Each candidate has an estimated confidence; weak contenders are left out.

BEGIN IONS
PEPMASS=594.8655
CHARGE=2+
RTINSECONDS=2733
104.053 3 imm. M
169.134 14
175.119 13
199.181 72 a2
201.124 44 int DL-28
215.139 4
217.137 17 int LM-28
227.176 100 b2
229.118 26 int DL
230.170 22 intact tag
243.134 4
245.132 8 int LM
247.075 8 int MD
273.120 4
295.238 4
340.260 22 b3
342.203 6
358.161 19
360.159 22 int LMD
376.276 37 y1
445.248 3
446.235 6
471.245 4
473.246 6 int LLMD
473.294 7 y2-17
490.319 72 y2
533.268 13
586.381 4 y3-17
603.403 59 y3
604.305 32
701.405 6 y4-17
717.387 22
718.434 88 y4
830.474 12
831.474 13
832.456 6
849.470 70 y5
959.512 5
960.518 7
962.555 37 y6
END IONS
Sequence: ILLMDLNK(+229.16)
Match probability: 99%
Not ruled out: -
Chemical formula: C51[13C]4H98N11[15N]O14S
Calculated mass: 1187.7151 Da
Precursor mass error: +1.2 ppm
Matched intensity: 79%
Bond coverage: 6 of 7
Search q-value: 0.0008
Protein: Serum paraoxonase/arylesterase 1 (Pon1, P52430)
Protein's organism: Mus musculus
Measured neutral mass: 1187.716 Da
Stretches of unproven order: none

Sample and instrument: Derived from Mus musculus. The sample: strain: NOD; fraction: HiRIEF fraction 02. Digestion enzyme: trypsin. The instrument in this experiment was Q Exactive HF; ions were fragmented by HCD.